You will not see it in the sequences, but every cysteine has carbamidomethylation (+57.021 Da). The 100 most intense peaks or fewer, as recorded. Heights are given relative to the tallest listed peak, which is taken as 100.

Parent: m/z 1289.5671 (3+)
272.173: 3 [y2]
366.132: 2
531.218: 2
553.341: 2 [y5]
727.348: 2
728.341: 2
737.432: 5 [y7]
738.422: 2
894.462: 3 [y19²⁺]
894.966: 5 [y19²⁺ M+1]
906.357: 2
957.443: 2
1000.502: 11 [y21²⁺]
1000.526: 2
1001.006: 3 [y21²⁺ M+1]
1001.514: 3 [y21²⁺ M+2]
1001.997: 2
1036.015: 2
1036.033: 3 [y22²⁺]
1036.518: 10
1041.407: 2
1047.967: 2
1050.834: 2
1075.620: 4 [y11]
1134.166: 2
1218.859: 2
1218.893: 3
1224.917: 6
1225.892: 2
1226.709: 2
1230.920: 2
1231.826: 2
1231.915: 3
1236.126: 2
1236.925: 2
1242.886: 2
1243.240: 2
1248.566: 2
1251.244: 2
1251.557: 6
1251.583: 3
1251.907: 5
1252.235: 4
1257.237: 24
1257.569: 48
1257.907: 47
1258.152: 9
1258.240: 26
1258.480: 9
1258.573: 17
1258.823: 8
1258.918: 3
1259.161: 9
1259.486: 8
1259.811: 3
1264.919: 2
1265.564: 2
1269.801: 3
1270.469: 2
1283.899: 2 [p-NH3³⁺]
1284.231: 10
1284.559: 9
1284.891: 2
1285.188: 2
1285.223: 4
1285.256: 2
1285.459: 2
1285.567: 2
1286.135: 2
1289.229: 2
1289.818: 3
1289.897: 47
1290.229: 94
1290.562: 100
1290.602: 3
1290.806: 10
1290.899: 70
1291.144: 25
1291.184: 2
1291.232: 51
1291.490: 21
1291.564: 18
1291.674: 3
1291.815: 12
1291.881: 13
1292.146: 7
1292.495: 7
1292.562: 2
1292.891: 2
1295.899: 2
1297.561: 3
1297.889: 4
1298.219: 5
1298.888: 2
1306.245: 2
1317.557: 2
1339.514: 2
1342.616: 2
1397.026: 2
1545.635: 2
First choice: T(ph)S(ph)LS(ph)SLRSEHSNGTVAPDSPASPASDGPALPSPAIPR
Chance of being right: 10%
Other possibilities: T(ph)SLS(ph)SLRS(ph)EHSNGTVAPDSPASPASDGPALPSPAIPR, probability 10%; T(ph)S(ph)LSSLRS(ph)EHSNGTVAPDSPASPASDGPALPSPAIPR, probability 10%; T(ph)SLS(ph)SLRSEHS(ph)NGTVAPDSPASPASDGPALPSPAIPR, probability 10%; another sequence or form, probability 60%
The fragments leave the site open.
Precursor neutral mass: 3865.679 Da

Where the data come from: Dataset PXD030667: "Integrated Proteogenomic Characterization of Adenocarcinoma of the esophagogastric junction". Species of origin: Homo sapiens. Protease for the digest: trypsin. The instrument in this experiment was autoflex.